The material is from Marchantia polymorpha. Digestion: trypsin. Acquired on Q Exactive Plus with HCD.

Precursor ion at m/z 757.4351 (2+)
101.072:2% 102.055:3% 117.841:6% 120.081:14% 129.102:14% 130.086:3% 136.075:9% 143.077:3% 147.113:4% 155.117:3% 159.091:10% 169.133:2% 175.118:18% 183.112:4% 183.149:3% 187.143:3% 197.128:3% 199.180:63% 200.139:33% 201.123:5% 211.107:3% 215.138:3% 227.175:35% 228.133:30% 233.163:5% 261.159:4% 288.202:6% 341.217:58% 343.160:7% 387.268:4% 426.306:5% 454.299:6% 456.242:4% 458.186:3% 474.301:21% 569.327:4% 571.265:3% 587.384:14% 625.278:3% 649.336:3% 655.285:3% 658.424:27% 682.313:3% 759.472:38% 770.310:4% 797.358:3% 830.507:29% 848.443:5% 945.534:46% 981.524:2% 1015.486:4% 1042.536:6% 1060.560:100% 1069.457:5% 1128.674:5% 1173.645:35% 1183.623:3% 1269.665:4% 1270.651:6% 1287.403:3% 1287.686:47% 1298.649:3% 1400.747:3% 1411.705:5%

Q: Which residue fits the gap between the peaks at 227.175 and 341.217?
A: Gap of 114.042 observed, consistent with residue mass 114.043 for asparagine (N).

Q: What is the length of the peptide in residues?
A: 14 residues long.

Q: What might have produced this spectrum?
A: {"LLNLDDATALSVLR": "99%"}

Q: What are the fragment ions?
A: y10 = 1060.56, a2 = 199.18, b3 = 341.22, y12 = 1287.69, y9 = 945.53, y7 = 759.47, y11 = 1173.65, b2 = 227.18, int. LN-CO = 200.14, int. LN = 228.13, y8 = 830.51, y6 = 658.42, y4 = 474.30, y1 = 175.12, y5 = 587.38, int. NLD = 343.16, y2 = 288.20, b4 = 454.30, y12-NH3 = 1270.65, a4 = 426.31, int. LS = 201.12, y3 = 387.27, int. LS-H2O = 183.11, y12-H2O = 1269.67, b5 = 569.33, int. LNLD = 456.24, int. NLDD = 458.19

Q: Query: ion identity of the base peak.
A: The ion at m/z 1060.560 is y10, corresponding to the last 10 residues (DDATALSVLR), charge 1+.

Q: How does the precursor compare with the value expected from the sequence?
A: We calculate m/z 757.4329, so the error is +3.0 ppm.

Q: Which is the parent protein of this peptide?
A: tRNA (adenine(58)-N(1))-methyltransferase non-catalytic subunit TRM6 (AXG93_4492s1180, A0A176W5C0), residues 284 to 297 (not unique: other genes encoding it, 1).

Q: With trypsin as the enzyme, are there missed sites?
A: Missed cleavages: none.